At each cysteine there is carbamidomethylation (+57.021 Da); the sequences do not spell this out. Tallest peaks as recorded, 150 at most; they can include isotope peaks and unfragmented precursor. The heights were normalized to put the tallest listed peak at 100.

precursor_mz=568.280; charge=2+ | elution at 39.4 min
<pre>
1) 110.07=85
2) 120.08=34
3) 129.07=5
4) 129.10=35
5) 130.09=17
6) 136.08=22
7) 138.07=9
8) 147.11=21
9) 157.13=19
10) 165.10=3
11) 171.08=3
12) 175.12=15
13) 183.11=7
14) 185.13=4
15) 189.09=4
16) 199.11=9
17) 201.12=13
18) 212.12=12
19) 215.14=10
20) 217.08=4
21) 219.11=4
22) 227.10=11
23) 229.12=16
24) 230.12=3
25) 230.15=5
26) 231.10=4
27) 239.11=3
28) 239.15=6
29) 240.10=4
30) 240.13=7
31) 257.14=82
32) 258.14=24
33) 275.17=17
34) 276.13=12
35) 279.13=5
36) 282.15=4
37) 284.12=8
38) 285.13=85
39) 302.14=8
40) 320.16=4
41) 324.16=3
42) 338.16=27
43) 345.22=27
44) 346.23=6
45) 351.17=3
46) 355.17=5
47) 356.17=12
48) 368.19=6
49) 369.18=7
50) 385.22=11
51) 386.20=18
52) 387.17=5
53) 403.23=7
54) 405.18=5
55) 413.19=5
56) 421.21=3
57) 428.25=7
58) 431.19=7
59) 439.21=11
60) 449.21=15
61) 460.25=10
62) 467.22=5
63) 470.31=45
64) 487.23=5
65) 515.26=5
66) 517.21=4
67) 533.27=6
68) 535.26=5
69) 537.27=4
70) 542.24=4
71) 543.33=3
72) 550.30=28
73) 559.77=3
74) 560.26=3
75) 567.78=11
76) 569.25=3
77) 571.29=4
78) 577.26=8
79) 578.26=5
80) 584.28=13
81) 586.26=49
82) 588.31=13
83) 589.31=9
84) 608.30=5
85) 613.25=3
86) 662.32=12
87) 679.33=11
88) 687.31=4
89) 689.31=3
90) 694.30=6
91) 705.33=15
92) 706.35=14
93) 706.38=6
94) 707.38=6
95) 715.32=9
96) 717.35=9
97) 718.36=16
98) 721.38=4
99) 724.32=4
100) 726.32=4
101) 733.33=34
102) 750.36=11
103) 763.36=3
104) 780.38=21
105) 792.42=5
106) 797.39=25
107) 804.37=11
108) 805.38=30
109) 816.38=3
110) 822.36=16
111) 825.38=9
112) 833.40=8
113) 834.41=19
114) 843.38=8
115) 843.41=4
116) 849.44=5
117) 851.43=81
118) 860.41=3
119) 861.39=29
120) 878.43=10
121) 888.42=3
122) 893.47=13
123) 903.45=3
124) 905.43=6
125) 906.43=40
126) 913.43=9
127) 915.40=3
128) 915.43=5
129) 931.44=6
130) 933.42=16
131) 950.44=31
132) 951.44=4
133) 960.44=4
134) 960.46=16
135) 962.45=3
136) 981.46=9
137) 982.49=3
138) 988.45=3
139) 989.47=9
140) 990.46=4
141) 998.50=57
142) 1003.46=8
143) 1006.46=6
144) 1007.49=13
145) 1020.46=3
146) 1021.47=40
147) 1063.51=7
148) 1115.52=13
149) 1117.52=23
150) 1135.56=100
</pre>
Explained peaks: [(147.11, "y1 +K"), (275.17, "y2 +Q"), (403.23, "y3 +Q"), (550.30, "y4 +F"), (679.33, "y5 +E"), (780.38, "y6 +T"), (851.43, "y7 +A"), (998.50, "y8 +F"), (285.13, "b2 +HF"), (356.17, "b3 +A"), (586.26, "b5 +TE"), (733.33, "b6 +F"), (861.39, "b7 +Q"), (431.19, "b7^2+"), (989.47, "b8 +Q"), (129.10, "y1-18"), (130.09, "y1-17"), (385.22, "y3-18"), (386.20, "y3-17"), (533.27, "y4-17"), (662.32, "y5-17"), (763.36, "y6-17"), (833.40, "y7-18"), (834.41, "y7-17"), (981.46, "y8-17"), (338.16, "b3-18"), (439.21, "b4-18"), (715.32, "b6-18"), (843.38, "b7-18"), (257.14, "a2"), (705.33, "a6"), (559.77, "prec-17^2+"), (219.11, "int. FA"), (231.10, "int. TE"), (276.13, "int. FQ"), (284.12, "int. ATE-18"), (302.14, "int. ATE"), (320.16, "int. FAT"), (387.17, "int. EFQ-18"), (405.18, "int. EFQ"), (449.21, "int. FATE"), (120.08, "imm. F"), (258.14, "a2 13C")]
First choice: HFATEFQQK
Conf.: secure, 99%
Modified residues: none | Calculated monoisotopic mass: 1134.5458 Da | Explained intensity: 44% | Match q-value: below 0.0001 | From protein: Uncharacterized protein (g.27094, A0A1B6F5Q6) | Residues: 239-247

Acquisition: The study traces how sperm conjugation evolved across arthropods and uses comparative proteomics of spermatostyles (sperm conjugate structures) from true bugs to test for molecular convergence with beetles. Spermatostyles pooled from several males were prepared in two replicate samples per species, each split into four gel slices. Conditions of this sample: organism: Cuerna striata; material: spermatostyles (pooled from several males); extract: SDS-PAGE gel slice, in-gel tryptic digest; fraction: gel slice 3. The proteins underwent trypsin digestion. Instrument = Orbitrap Fusion Lumos.